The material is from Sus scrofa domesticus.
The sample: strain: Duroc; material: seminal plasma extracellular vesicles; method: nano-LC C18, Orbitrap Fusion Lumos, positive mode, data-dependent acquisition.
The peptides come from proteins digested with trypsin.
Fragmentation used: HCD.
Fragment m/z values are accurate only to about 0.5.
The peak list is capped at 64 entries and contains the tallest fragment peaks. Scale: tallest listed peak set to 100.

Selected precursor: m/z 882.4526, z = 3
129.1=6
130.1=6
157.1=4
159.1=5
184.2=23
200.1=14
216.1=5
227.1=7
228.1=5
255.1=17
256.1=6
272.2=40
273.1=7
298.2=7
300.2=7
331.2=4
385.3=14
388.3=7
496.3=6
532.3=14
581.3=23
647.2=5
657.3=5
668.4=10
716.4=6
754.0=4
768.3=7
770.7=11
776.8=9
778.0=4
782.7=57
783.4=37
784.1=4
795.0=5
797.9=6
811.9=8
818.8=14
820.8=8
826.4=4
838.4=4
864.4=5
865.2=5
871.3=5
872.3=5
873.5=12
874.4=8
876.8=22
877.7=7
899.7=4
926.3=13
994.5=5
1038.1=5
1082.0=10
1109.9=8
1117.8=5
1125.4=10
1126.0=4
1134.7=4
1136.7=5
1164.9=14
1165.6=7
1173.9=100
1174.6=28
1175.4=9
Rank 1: WLPSSSHVTGYRVTTTPKN(+0.98)GSGPSK
Confidence: strong
Chemical formula: C116H181N33O38
Calculated monoisotopic mass: 2644.3245 Da
Intensity explained: 41%
Cleavages seen: 10 of 24
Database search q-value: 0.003
Precursor neutral mass: 2644.336 Da
Peak labels: 129.1 -> y1-H2O, 216.1 -> y2-H2O, 272.2 -> a2, 300.2 -> b2, 331.2 -> y3, 532.3 -> y6, 647.2 -> y7, 782.7 -> y23+++, 926.3 -> y18++, 994.5 -> y19++, 1038.1 -> y20++, 1082.0 -> y21++, 1125.4 -> y22++, 1164.9 -> y23-H2O++, 1173.9 -> y23++, 1175.4 -> y12